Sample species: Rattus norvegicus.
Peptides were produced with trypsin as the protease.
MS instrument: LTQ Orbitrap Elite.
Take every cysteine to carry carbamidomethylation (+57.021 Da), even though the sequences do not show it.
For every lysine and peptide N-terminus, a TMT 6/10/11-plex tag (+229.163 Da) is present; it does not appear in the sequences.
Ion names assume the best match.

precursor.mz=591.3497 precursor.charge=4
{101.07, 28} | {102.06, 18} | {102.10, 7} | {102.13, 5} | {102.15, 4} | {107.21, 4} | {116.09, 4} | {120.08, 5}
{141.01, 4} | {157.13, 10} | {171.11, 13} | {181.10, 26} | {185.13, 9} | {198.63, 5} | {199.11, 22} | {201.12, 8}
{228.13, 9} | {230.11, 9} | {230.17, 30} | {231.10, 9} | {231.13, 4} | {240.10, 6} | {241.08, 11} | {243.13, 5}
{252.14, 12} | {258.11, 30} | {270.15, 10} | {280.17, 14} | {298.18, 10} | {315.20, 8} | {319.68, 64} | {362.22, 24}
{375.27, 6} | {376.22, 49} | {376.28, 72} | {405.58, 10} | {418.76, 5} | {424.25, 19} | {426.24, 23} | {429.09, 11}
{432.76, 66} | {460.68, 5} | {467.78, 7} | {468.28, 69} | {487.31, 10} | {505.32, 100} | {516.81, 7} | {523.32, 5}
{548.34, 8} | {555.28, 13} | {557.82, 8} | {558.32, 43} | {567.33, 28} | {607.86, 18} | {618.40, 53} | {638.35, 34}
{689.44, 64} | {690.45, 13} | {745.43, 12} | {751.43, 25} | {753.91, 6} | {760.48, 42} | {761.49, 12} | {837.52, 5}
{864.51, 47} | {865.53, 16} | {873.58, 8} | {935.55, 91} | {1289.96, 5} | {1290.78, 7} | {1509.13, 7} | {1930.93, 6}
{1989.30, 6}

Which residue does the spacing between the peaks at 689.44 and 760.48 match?
Measured gap 71.04 versus residue mass 71.04: a match to alanine (A).

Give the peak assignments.
* 101.07 = imm Q
* 102.06 = imm E
* 157.13 = internal-LA-28
* 171.11 = internal-PT-28
* 181.10 = internal-PT-18
* 185.13 = internal-LA
* 199.11 = internal-PT
* 201.12 = internal-TV
* 228.13 = internal-VQ
* 230.11 = internal-QE-28
* 230.17 = cleaved tag
* 240.10 = internal-QE-18
* 243.13 = internal-EL
* 252.14 = internal-APT-18
* 258.11 = internal-QE
* 270.15 = internal-APT
* 280.17 = internal-PTV-18
* 298.18 = internal-PTV
* 319.68 = b(4)^2
* 376.22 = b(5)^2
* 376.28 = y(1)
* 424.25 = b(2)
* 426.24 = internal-PTVQ
* 432.76 = b(6)^2
* 468.28 = b(7)^2
* 487.31 = y(2)-18
* 505.32 = y(2)
* 516.81 = b(8)^2
* 523.32 = b(3)
* 555.28 = internal-PTVQE
* 558.32 = b(9)-18^2
* 567.33 = b(9)^2
* 607.86 = b(10)-18^2
* 618.40 = y(3)
* 638.35 = b(4)
* 689.44 = y(4)
* 751.43 = b(5)
* 760.48 = y(5)
* 864.51 = b(6)
* 935.55 = b(7)

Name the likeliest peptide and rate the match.
GHVDILAPTVQELAALEK [0.99]

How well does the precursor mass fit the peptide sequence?
Using the theoretical m/z of 591.3491, one obtains an error of +1.0 ppm.

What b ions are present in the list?
b2, b3, b4, b5, b6, b7, b8 and b9.

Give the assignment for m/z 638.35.
The signal at m/z 638.35 corresponds to b(4), namely the first 4 residues (GHVD), charge 1+.